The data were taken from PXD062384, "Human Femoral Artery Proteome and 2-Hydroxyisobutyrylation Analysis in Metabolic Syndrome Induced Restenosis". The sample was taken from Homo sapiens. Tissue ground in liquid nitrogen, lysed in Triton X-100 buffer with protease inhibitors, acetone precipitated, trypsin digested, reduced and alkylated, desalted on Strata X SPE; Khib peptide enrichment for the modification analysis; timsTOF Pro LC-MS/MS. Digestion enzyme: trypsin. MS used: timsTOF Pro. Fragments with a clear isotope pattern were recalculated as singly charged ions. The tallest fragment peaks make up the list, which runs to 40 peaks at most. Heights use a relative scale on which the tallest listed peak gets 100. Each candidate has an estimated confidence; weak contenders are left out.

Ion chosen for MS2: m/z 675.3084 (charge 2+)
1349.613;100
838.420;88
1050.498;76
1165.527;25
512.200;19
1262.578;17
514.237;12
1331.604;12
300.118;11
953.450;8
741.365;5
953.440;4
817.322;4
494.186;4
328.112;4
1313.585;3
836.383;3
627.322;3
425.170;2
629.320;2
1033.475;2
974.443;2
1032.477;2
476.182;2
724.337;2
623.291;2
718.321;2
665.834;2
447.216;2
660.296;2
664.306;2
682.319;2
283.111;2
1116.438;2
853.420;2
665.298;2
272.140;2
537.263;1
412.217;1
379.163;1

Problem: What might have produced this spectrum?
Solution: SPDPDPNLSHDR - confident, 99%

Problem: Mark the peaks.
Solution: 514.24: y4+, 627.32: y5+ +L, 741.37: y6+ +N, 838.42: y7+ +P, 953.44: y8+ +D, 1050.50: y9+ +P, 1165.53: y10+ +D, 1262.58: y11+ +P, 300.12: b3+ +SPD, 512.20: b5+ +PD, 836.38: b8+ +PNL, 272.14: y2-H2O+, 724.34: y6-NH3+, 1033.48: y9-NH3+, 379.16: b4-H2O+, 494.19: b5-H2O+, 1349.61: parent+, 328.11: int(DPD), 412.22: int(PNLS), 425.17: int(PDPD), 664.31: int(PNLSHD)

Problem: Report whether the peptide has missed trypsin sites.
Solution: It has none.

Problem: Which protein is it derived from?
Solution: Synaptopodin-2 (SYNPO2, Q9UMS6), residues 226 to 237.